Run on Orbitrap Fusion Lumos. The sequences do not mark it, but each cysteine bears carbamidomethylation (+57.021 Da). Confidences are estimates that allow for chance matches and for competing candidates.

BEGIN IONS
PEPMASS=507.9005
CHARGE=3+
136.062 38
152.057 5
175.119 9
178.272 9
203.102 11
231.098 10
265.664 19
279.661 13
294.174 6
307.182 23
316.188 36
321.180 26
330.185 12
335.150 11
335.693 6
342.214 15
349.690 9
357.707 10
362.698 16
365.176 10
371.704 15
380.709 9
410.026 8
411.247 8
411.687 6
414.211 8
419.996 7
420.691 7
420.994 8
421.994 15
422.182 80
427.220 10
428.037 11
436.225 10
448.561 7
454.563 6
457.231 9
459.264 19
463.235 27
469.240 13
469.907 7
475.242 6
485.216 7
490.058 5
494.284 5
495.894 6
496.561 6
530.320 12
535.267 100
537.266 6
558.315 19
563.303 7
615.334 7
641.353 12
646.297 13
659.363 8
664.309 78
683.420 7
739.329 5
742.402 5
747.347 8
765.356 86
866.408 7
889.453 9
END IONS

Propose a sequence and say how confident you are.
RKGS[+79.9663]FTTELSCR 99%

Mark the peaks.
[(535.267, "y4"), (765.356, "y6"), (422.182, "y3"), (664.309, "y5"), (558.315, "b5-H3PO4"), (646.297, "y5-H2O"), (279.661, "b5-H3PO4^2"), (330.185, "b6-H3PO4^2"), (335.150, "y2"), (203.102, "int TT"), (231.098, "int TE"), (889.453, "b8-H3PO4"), (175.119, "y1"), (380.709, "b7-H3PO4^2"), (411.247, "b4-H3PO4"), (747.347, "y6-H2O"), (659.363, "b6-H3PO4"), (420.691, "b7-H2O^2"), (485.216, "b8-H2O^2"), (866.408, "y7"), (475.242, "precursor-H3PO4^3"), (739.329, "b6-H2O")]